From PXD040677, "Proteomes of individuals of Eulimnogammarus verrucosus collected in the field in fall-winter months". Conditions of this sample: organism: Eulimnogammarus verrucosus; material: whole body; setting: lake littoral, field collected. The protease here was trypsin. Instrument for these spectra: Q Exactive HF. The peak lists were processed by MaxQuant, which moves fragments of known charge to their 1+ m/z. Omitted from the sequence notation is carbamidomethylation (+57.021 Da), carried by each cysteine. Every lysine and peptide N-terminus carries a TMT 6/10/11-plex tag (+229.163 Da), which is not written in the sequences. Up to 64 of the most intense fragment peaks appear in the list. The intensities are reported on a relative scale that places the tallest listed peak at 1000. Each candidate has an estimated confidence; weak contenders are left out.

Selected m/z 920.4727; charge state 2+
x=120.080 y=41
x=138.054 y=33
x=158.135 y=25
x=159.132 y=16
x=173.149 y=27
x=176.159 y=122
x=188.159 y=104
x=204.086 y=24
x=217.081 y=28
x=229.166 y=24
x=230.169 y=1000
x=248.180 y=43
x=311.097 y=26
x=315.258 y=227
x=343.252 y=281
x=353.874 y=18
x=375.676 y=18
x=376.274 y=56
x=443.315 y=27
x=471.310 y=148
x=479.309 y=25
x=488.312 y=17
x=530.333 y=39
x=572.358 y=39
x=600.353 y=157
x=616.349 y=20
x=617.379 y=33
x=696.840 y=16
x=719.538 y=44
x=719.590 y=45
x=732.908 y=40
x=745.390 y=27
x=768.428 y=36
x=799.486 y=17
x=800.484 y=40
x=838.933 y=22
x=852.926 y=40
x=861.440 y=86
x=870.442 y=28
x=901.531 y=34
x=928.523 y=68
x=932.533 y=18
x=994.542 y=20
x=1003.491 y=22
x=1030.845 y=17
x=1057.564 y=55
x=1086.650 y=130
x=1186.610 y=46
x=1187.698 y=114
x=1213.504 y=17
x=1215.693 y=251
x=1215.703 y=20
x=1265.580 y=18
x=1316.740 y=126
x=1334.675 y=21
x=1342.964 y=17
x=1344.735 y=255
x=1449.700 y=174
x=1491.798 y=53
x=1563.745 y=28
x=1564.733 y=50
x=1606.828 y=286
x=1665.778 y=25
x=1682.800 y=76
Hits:
* IQEKEEEFDNT [0.99]
Modifications: only the fixed ones
Calculated mass: 1838.9304 Da
Precursor error: +0.3 ppm
Bonds covered: 8 of 10
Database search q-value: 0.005
Termini: one end was not made by the enzyme
Assignments:
immonium F	120.080
y_2-NH3	217.081
whole tag	230.169
a_1	315.258
b_1	343.252
a_2	443.315
b_2	471.310
a_3	572.358
b_3	600.353
internal EKE	616.349
internal EKEE	745.390
b_5	1086.650
a_6	1187.698
b_6	1215.703
a_7	1316.740
b_7	1344.735
b_8	1491.798
b_9	1606.828